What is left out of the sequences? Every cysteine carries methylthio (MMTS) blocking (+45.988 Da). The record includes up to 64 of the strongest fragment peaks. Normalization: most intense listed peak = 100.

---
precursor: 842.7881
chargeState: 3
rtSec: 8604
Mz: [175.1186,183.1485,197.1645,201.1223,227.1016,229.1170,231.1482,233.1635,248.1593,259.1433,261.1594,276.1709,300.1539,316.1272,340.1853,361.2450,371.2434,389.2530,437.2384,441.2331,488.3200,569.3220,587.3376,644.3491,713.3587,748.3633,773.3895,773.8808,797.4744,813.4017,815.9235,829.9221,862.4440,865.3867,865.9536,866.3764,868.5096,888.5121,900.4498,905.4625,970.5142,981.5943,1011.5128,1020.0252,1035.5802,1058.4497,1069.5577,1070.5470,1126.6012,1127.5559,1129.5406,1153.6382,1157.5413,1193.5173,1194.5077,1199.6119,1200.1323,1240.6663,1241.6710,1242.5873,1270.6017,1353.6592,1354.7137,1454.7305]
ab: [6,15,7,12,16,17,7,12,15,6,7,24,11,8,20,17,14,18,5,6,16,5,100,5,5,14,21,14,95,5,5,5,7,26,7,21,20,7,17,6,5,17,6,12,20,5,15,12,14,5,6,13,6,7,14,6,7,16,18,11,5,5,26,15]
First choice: KFIVTEGIFHNSGDLAPLPELTK (almost certain)
Mods: none
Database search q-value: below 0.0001
Protein: Serine palmitoyltransferase 1 (LCB1, P25045)
Taxon: Saccharomyces cerevisiae
Residues the ladder does not order: K1-F2, T5-I8, G13-D14, P17-L18, P19-E20, T22-K23
Assigned peaks: 248.1593 y2, 361.2450 y3, 587.3376 y5, 797.4744 y7, 868.5096 y8, 981.5943 y9, 1153.6382 y11, 1240.6663 y12, 1354.7137 y13, 1020.0252 y19++, 1069.5577 y20++, 276.1709 b2, 389.2530 b3, 488.3200 b4, 888.5121 b8, 1035.5802 b9, 773.3895 b14++, 829.9221 b15++, 970.5142 b18++, 569.3220 y5-H2O, 1011.5128 y19-NH3++, 259.1433 b2-NH3, 371.2434 b3-H2O, 905.4625 b17-NH3++, 201.1223 int(VT), 227.1016 int(PE), 229.1170 int(DL), 233.1635 int(FI-CO), 261.1594 int(FI), 300.1539 int(EGI), 340.1853 int(LPE), 437.2384 int(PLPE), 441.2331 int(PELT), 1241.6710 y12 isotope

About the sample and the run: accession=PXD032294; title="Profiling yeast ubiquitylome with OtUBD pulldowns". Sample from Saccharomyces cerevisiae. Conditions of this sample: material: whole cell lysate, affinity pulldown eluate; medium: YPD; time: mid-exponential phase. Peptides were produced with trypsin as the protease. What were the spectra measured on? Q Exactive.